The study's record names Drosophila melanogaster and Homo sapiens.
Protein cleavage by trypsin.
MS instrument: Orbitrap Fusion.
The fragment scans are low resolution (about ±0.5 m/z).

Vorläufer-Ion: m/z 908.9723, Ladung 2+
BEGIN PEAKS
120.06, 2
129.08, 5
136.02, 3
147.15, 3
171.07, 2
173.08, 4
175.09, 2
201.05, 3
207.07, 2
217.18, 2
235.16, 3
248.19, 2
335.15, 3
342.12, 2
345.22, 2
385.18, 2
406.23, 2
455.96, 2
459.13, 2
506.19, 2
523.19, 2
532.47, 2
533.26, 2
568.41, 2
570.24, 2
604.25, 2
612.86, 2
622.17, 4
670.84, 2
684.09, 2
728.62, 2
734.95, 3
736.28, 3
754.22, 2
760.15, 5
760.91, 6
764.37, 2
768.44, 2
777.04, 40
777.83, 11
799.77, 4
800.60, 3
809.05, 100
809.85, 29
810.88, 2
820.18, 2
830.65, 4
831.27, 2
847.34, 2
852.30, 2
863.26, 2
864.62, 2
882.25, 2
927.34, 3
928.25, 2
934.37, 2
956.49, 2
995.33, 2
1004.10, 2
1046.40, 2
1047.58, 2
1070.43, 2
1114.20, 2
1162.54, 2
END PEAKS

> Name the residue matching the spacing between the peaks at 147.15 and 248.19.
It works out to 101.04, which fits threonine (T) (residue mass 101.05).

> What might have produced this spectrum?
TVPPM(ox)LDLAQISEASTK
Confidence in the match: secure

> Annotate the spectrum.
y1-H2O 129.08; y1 147.15; a2 173.08; b2 201.05; y2 248.19; y3 335.15; y4 406.23; y6 622.17; y15^2+ 809.05; y10 1047.58

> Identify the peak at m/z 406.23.
It is y4 at m/z 406.23: the last 4 residues (ASTK), charge 1+.

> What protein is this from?
Eukaryotic translation initiation factor 3 subunit F-1 (eIF3f1, Q9VN50, Drosophila melanogaster), residues 182 to 198.

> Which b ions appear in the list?
b2.